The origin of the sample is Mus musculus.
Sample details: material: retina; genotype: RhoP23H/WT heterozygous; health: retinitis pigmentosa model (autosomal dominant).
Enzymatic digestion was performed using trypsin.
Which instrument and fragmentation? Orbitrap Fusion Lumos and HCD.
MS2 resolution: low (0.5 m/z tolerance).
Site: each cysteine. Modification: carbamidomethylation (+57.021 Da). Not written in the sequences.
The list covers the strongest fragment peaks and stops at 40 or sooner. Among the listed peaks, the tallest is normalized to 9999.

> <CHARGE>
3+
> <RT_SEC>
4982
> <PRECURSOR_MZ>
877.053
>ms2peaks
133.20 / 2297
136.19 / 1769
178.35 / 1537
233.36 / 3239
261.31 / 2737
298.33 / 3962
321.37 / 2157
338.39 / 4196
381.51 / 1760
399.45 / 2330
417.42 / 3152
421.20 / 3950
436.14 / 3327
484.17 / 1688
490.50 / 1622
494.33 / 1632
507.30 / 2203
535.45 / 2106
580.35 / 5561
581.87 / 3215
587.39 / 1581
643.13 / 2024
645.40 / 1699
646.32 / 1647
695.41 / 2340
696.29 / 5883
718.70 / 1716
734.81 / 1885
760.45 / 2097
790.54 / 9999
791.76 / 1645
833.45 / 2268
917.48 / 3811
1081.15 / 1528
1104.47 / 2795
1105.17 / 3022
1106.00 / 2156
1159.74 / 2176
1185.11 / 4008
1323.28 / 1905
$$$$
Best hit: MECCDVPAETLYDVLHDIEYR picked at isotope +1 (30%)
Observed mass: 2628.137 Da (M+1 peak)
Ion assignments: {"338.39": "y2 +YR", "580.35": "y4 +IE", "695.41": "y5 +D", "1159.74": "y9", "718.70": "y11++ +LY", "917.48": "y15++", "1104.47": "y18++ +CDV", "261.31": "b2 +ME", "421.20": "b3 +C", "696.29": "b5 +CD", "321.37": "y2-NH3", "233.36": "a2", "136.19": "immonium Y"}